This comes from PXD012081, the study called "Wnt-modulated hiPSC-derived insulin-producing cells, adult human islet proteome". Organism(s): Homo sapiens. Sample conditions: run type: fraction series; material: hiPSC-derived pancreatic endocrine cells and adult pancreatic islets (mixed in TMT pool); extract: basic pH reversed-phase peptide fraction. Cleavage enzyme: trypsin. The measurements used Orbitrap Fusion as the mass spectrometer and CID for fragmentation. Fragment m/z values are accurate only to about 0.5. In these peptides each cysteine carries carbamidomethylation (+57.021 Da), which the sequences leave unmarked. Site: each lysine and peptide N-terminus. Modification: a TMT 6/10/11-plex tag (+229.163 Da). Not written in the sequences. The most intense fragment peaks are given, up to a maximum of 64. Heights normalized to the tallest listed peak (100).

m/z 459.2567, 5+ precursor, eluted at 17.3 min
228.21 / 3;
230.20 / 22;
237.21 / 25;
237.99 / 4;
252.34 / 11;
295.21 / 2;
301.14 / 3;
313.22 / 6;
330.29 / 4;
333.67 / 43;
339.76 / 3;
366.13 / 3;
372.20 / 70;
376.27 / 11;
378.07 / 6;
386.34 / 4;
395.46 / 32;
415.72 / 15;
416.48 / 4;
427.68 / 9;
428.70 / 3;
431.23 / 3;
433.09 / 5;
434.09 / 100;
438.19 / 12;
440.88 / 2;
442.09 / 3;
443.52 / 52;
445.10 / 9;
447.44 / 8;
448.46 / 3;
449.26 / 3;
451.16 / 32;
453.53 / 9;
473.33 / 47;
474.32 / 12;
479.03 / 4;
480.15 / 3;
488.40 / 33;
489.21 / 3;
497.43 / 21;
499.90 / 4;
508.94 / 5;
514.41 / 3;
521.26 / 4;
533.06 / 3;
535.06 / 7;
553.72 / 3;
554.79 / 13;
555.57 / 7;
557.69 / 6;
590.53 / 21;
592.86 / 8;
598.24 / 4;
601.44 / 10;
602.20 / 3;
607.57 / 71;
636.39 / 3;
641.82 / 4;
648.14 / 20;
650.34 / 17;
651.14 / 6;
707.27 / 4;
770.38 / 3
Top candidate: RPRDEDDADYKPK
P(correct): 99%
Mods: only the fixed ones | Elemental formula: C91[13C]12H165N24[15N]3O31 | Theoretical neutral mass: 2291.2478 Da | Precursor mass error: -0.3 ppm | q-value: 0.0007 | Organism: Homo sapiens | Order taken from the database: P2-D6
Annotated peaks:
m/z 237.21: y2²⁺
m/z 333.67: b6³⁺
m/z 372.20: b7³⁺
m/z 376.27: y1
m/z 386.34: b1
m/z 415.72: y3²⁺
m/z 434.09: b9³⁺
m/z 473.33: y2
m/z 474.32: y2 13C
m/z 488.40: b10³⁺
m/z 497.43: y4²⁺
m/z 554.79: y5²⁺
m/z 590.53: y6²⁺
m/z 607.57: b11³⁺
m/z 648.14: y7²⁺
m/z 650.34: b9²⁺